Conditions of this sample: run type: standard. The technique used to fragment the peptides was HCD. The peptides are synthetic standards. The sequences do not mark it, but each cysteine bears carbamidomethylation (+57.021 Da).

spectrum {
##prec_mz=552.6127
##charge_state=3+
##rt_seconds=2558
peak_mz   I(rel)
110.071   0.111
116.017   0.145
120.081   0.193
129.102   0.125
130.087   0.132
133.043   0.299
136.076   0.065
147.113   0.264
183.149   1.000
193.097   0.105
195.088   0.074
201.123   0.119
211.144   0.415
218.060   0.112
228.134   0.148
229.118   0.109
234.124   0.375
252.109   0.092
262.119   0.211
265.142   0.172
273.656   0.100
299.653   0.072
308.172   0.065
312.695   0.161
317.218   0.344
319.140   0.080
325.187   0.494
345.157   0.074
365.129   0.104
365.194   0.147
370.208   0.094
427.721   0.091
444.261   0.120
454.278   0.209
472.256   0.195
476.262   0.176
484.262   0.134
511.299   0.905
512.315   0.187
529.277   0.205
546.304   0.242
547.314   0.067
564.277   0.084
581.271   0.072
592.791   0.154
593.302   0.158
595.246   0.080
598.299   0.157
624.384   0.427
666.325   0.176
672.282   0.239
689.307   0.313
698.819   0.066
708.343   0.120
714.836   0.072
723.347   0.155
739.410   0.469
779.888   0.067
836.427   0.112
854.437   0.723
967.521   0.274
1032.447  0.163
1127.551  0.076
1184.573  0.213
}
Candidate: PLNFGCLDDIGHGIK
Confidence: 0.99
Molecular formula: C73H114N20O22S
Theoretical neutral mass: 1654.8137 Da
Precursor mass error: +1.5 ppm
Share of listed intensity explained: 85%
Precursor neutral mass: 1654.816 Da
Order not shown by the fragments: none
Ions assigned:
  110.071 imm(H)
  120.081 imm(F)
  129.102 y1-H2O
  130.087 y1-NH3
  133.043 imm(C(cam))
  147.113 y1
  183.149 a2
  195.088 internal-GH
  201.123 internal-LD-CO
  211.144 b2
  218.060 internal-GC
  228.134 internal-LN
  229.118 internal-LD
  234.124 internal-NF-CO
  252.109 internal-GHG
  262.119 internal-NF
  308.172 internal-IGH
  312.695 y6 2+
  317.218 y3
  319.140 internal-NFG
  325.187 b3
  365.129 internal-FGC
  365.194 internal-IGHG
  370.208 y7 2+
  427.721 y8 2+
  444.261 a4
  454.278 y4
  472.256 b4
  484.262 y9 2+
  511.299 y5
  529.277 b5
  564.277 y10 2+
  592.791 y11 2+
  624.384 y6
  666.325 y12 2+
  672.282 b6-NH3
  689.307 b6
  698.819 b13 2+
  714.836 y13-NH3 2+
  723.347 y13 2+
  739.410 y7
  779.888 y14 2+
  836.427 y8-H2O
  854.437 y8
  967.521 y9
  1032.447 b9
  1127.551 y10
  1184.573 y11